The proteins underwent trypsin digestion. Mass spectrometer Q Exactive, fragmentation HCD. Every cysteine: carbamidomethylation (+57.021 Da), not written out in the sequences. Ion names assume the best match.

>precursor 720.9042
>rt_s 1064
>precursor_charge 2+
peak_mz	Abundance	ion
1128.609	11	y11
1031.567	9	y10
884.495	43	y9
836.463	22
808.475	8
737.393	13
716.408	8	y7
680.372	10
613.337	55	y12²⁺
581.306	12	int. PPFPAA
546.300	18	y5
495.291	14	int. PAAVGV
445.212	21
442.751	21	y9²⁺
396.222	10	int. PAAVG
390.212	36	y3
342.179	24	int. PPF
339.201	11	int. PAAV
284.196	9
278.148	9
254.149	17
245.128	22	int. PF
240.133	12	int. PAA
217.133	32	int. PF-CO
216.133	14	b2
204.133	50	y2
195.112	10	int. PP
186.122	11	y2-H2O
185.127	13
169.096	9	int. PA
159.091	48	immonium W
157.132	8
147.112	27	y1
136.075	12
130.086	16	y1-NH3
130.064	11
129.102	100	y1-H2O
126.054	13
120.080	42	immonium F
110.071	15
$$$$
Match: SKPPFPAAVGVWGK, confident, 99%
Modifications: none; Molecular formula: C70H105N17O16; Monoisotopic mass: 1439.7925 Da; Bonds covered: 9 of 13; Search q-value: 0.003; Order taken from the database: S1-K2, P6-A7, A8-V9, G10-V11